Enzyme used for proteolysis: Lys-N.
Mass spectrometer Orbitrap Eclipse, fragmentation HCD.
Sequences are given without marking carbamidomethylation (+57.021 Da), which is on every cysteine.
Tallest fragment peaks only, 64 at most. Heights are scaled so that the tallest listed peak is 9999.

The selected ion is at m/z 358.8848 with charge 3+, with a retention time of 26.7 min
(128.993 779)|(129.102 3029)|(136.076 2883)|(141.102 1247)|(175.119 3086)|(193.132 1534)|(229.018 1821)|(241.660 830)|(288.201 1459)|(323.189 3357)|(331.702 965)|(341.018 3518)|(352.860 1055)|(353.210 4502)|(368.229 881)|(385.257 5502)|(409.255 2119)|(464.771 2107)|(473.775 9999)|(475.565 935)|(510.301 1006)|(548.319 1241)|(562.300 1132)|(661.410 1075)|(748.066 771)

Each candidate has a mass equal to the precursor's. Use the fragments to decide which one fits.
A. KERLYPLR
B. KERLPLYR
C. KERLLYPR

Selected: A, KERLYPLR.

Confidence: very strong, 99%
Annotated peaks:
136.076: imm Y
175.119: y1+
193.132: y3++
288.201: y2+
353.210: parent-NH3+++
368.229: y3-NH3+
385.257: y3+
409.255: y6++
464.771: y7-H2O++
473.775: y7++
510.301: b4-NH3+
548.319: y4+
562.300: internal-ERLY
661.410: y5+